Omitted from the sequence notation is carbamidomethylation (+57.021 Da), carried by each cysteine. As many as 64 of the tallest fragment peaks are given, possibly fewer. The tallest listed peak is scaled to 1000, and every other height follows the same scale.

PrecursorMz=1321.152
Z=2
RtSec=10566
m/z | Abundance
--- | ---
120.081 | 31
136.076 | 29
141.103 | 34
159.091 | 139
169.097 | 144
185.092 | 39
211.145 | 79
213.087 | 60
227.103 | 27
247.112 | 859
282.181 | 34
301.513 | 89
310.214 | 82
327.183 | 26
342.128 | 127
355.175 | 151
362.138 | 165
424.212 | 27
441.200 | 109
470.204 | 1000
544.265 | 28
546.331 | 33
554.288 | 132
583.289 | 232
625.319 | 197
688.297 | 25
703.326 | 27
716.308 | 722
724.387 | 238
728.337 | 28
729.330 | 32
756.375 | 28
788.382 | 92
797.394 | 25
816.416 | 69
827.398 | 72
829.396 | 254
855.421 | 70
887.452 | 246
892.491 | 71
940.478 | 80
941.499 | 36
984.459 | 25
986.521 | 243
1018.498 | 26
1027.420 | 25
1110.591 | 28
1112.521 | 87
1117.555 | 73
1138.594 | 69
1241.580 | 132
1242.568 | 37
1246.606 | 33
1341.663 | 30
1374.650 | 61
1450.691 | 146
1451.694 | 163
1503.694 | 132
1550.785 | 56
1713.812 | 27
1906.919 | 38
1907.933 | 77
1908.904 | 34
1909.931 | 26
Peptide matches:
- YVPEDVLAVMEQEPIVLPAWDPM (confidence 99%)
Mods: none
Chemical formula: C122H185N25O36S2
Share of listed intensity explained: 69%
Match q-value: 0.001
Protein match: Bleomycin hydrolase (BLMH, P87362)
Organism: Gallus gallus
Observed mass: 2640.289 Da
Cleavage: one end was not made by the enzyme
Residues whose order the peaks leave open: Y1-V6, P14-V16, P18-W20, P22-M23
Explained peaks:
m/z 470.204: internal PAWD
m/z 247.112: y2
m/z 716.308: y6
m/z 829.396: y7
m/z 887.452: b8
m/z 986.521: b9
m/z 625.319: internal PEDVLA
m/z 362.138: y3
m/z 355.175: internal PAW
m/z 169.097: internal PA
m/z 159.091: imm W
m/z 1503.694: b13
m/z 342.128: internal PED
m/z 441.200: internal VPED
m/z 310.214: internal PIV
m/z 211.145: internal PI
m/z 1117.555: b10
m/z 1138.594: y10
m/z 816.416: b7
m/z 1374.650: b12
m/z 213.087: internal DP
m/z 185.092: internal DP-28
m/z 282.181: internal LPA
m/z 141.103: internal PA-28
m/z 1246.606: b11
m/z 136.076: imm Y
m/z 703.326: b6
m/z 227.103: internal PE

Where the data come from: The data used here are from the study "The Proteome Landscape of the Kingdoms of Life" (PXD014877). Recorded for this sample: organism: Gallus gallus; fraction: high-pH fraction 7. The digesting enzyme was trypsin. Acquisition details: instrument Q Exactive, fragmentation HCD.